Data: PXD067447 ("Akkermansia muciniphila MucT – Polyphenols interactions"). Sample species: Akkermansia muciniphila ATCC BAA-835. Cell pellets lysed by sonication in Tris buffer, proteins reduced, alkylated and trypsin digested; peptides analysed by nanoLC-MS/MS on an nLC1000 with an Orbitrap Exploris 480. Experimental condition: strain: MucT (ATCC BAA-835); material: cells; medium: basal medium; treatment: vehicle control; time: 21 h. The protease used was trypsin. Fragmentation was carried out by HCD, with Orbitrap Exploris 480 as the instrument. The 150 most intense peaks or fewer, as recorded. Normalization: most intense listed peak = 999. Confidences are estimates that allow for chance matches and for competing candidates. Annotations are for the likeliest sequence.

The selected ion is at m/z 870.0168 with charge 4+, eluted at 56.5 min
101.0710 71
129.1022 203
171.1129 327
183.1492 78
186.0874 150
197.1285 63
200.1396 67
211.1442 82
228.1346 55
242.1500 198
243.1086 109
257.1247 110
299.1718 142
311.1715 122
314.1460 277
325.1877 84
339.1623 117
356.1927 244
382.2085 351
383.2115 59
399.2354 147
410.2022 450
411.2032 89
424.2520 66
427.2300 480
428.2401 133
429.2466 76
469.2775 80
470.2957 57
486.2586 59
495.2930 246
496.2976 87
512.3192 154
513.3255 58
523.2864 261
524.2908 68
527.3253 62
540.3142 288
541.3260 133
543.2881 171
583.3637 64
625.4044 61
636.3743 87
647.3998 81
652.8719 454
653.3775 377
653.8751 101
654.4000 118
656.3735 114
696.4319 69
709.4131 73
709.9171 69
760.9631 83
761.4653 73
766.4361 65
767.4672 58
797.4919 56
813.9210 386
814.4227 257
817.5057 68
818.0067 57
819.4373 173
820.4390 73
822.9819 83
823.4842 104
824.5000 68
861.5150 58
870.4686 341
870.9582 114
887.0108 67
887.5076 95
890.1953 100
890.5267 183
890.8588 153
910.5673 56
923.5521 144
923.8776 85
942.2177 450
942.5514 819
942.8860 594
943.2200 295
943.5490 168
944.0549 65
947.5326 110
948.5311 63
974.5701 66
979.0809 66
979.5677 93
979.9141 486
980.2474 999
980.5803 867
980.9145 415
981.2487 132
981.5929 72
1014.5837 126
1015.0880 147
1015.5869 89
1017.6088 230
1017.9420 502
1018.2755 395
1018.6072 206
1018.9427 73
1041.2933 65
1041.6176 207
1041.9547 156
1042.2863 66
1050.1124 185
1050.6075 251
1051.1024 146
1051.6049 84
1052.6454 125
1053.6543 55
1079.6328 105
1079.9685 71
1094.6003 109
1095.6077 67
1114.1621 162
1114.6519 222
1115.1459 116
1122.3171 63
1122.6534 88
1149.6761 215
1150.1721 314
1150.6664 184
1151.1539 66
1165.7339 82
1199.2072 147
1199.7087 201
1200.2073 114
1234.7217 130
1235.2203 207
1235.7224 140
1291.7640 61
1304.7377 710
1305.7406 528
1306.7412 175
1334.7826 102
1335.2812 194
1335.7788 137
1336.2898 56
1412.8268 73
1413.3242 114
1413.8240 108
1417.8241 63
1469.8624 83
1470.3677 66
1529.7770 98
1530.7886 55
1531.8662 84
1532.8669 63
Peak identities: 543.2881 y6; 656.3735 y7; 819.4373 y8; 947.5326 y9; 1094.6003 y10; 1304.7377 y12; 652.8719 y12²⁺; 1417.8241 y13; 709.4131 y13²⁺; 1531.8662 y14; 766.4361 y14²⁺; 822.9819 y15²⁺; 887.0108 y16²⁺; 1014.5837 y19²⁺; 1050.1124 y20²⁺; 1114.1621 y21²⁺; 1149.6761 y22²⁺; 1199.2072 y23²⁺; 1234.7217 y24²⁺; 823.4842 y24³⁺; 1334.7826 y26²⁺; 890.1953 y26³⁺; 1412.8268 y28²⁺; 942.2177 y28³⁺; 979.9141 y29³⁺; 1017.6088 y30³⁺; 1041.2933 y31³⁺; 171.1129 b2; 242.1500 b3; 356.1927 b4; 427.2300 b5; 540.3142 b6; 760.9631 b17²⁺; 129.1022 y1-H2O; 200.1396 y2-H2O; 339.1623 b4-NH3; 410.2022 b5-NH3; 523.2864 b6-NH3; 636.3743 b7-NH3; 399.2354 a5; 512.3192 a6; 183.1492 int(LP-CO); 186.0874 int(AN); 211.1442 int(LP); 228.1346 int(LN); 243.1086 int(GAN); 257.1247 int(ANA); 299.1718 int(NAI); 314.1460 int(GANA); 325.1877 int(NLP); 469.2775 int(IQLN); 101.0710 imm(Q); 411.2032 b5-NH3+i; 513.3255 a6+i; 524.2908 b6-NH3+i; 653.3775 y12²⁺+i; 653.8751 y12²⁺+2i; 709.9171 y13²⁺+i; 761.4653 b17²⁺+i; 820.4390 y8+i; 887.5076 y16²⁺+i; 890.5267 y26³⁺+i; 890.8588 y26³⁺+2i; 942.5514 y28³⁺+i; 942.8860 y28³⁺+2i; 943.2200 y28³⁺+3i; 948.5311 y9+i; 980.2474 y29³⁺+i; 980.5803 y29³⁺+2i; 980.9145 y29³⁺+3i; 1015.0880 y19²⁺+i; 1015.5869 y19²⁺+2i; 1017.9420 y30³⁺+i; 1018.2755 y30³⁺+2i; 1018.6072 y30³⁺+3i; 1050.6075 y20²⁺+i; 1051.1024 y20²⁺+2i; 1051.6049 y20²⁺+3i; 1095.6077 y10+i; 1150.1721 y22²⁺+i; 1150.6664 y22²⁺+2i; 1199.7087 y23²⁺+i; 1200.2073 y23²⁺+2i; 1235.2203 y24²⁺+i; 1235.7224 y24²⁺+2i; 1305.7406 y12+i; 1306.7412 y12+2i; 1335.2812 y26²⁺+i; 1335.7788 y26²⁺+2i; 1336.2898 y26²⁺+3i; 1413.3242 y28²⁺+i; 1413.8240 y28²⁺+2i; 1532.8669 y14+i
Putative IDs:
  LGANAILGVSLAVAKAAAIQLNLPLFKYLGGPNAK (confidence 0.99)
Precursor error: +2.8 ppm | Matched intensity: 75% | Bonds covered: 24 of 34 | Measured neutral mass: 3476.038 Da